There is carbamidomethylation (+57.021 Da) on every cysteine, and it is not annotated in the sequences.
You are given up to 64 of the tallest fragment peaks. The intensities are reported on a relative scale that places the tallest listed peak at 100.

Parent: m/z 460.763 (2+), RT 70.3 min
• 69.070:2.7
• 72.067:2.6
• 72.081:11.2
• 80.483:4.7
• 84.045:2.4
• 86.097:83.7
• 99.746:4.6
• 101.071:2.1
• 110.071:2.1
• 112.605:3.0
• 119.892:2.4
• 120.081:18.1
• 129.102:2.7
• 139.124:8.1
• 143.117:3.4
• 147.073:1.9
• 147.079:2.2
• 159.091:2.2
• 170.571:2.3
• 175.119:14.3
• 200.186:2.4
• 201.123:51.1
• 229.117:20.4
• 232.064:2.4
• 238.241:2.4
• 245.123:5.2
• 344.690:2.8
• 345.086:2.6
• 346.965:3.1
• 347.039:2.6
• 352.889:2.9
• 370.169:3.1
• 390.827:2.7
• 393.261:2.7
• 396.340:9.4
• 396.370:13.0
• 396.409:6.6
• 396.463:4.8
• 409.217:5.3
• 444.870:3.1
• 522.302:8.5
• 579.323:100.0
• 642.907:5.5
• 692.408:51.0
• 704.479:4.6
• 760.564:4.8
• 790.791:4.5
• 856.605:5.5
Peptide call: DLIGLFSR, 99%
Mods: none
Explained intensity: 70%
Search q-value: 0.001
Source protein: Heterogeneous nuclear ribonucleoprotein l (Hnrnp l), putative (A0A3Q0KBW8)
Taxon: Schistosoma mansoni
Order not fixed by the main ion series: D1-L2, F6-S7
Identified fragments: y5 = 579.323; immonium L/I = 86.097; a2 = 201.123; y6 = 692.408; b2 = 229.117; immonium F = 120.081; y1 = 175.119; y4 = 522.302; y3 = 409.217; y2-NH3 = 245.123

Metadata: The sample is from Schistosoma mansoni. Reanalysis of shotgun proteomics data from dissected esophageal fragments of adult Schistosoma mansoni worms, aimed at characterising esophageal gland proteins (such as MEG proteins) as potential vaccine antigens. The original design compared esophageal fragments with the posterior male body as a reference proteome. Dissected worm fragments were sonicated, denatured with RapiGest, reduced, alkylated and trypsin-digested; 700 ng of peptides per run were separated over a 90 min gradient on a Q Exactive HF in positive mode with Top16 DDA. The enzyme used for digestion was trypsin. The instrument used was Q Exactive HF.